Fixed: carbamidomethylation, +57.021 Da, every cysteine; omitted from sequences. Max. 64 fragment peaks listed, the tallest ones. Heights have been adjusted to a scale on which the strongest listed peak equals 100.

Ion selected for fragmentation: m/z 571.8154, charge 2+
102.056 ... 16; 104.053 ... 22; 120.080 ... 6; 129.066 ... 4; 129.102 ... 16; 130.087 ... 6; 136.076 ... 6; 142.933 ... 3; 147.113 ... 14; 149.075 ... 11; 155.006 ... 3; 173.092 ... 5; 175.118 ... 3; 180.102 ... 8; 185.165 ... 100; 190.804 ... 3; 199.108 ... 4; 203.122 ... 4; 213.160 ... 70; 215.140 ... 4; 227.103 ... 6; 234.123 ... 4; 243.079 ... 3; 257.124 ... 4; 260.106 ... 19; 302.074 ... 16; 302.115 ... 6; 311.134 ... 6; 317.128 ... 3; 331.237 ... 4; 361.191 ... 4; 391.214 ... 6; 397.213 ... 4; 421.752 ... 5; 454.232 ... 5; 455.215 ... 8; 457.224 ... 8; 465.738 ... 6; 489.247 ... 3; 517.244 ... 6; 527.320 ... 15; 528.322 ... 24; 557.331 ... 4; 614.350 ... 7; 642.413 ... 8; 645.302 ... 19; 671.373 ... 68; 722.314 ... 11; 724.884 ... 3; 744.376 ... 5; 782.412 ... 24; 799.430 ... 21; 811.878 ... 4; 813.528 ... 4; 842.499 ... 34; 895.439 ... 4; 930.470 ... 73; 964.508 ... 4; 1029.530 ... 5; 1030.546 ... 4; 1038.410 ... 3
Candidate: IVMQGGPELAK - 0.99
Mods: none; Explained intensity: 61%; Organism: Liquorilactobacillus hordei; Neutral mass: 1141.616 Da
Peak annotations:
a2	185.165
y9	930.470
b2	213.160
y7	671.373
imm(M)	104.053
y8	799.430
MQ internal	260.106
y1-H2O	129.102
imm(E)	102.056
y1	147.113
y9-NH3^2	457.224
y6	614.350
y8-H2O^2	391.214
PE internal	227.103
y9^2	465.738
y1-NH3	130.087
y10	1029.530
PE-CO internal	199.108
y5	557.331
y3	331.237
MQG internal	317.128
Apparently also in the isolation window: IM[Oxidation]QGAQVEPEIDLKK (3+, m/z 572.31): b5 517.244, b6 645.302, b7 744.376, y7 842.499

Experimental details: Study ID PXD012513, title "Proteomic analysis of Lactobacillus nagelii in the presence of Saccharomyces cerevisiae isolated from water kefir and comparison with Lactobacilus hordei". Label-free proteomics of water kefir lactic acid bacteria (Lactobacillus nagelii and Lactobacillus hordei) grown alone or in co-culture with Saccharomyces cerevisiae, to predict metabolic exchange between bacteria and yeast. Cultures were grown in water kefir medium for 10 h in triplicate; this dataset holds a single-culture L. hordei run. Sample details: organism: Liquorilactobacillus hordei; strain: TMW 1.1822; material: whole culture cells; treatment: none (single culture); time: 10 hour; medium: water kefir medium. Proteins were proteolysed with trypsin. Spectra were recorded on Q Exactive HF using HCD fragmentation.